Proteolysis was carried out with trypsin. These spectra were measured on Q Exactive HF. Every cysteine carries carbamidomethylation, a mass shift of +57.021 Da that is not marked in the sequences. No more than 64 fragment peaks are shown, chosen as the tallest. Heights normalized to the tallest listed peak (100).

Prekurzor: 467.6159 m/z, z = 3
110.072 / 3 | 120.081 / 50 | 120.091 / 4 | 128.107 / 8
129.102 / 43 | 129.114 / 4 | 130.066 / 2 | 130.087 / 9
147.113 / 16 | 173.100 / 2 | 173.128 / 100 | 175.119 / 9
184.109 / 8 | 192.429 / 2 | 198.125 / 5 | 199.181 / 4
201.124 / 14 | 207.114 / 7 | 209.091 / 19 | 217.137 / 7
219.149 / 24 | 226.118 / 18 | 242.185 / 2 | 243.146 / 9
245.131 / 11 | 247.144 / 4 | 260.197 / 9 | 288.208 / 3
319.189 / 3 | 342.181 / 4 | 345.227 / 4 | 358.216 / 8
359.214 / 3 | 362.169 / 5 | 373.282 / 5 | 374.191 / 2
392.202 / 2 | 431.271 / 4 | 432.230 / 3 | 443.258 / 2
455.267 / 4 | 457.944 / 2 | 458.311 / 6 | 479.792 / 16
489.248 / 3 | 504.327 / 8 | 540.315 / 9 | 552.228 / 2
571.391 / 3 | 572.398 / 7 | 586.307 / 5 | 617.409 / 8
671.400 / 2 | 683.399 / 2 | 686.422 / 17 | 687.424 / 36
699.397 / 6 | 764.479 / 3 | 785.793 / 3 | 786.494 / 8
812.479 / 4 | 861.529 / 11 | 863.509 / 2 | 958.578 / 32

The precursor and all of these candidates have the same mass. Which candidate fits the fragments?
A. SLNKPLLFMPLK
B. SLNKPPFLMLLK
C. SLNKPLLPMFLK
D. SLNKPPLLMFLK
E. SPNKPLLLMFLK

SLNKPPFLMLLK, option B. In terms of matched b and y ions, the counts are 9 for A, 14 for B, 9 for C, 11 for D and 4 for E.

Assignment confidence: firm, 99%
Peak assignments:
120.081	Imm-F
129.102	y1-H2O
130.087	y1-NH3
147.113	y1
173.128	a2
201.124	b2
242.185	y2-H2O
243.146	int. NK
245.131	int. PF
260.197	y2
319.189	b6 2+
342.181	int. PPF
358.216	int. PFL
373.282	y3
392.202	int. FLM
431.271	y7 2+
443.258	b4
455.267	int. PPFL
479.792	y8 2+
504.327	y4
540.315	b5
586.307	int. PPFLM
617.409	y5
699.397	int. PPFLML
764.479	y6
861.529	y7
958.578	y8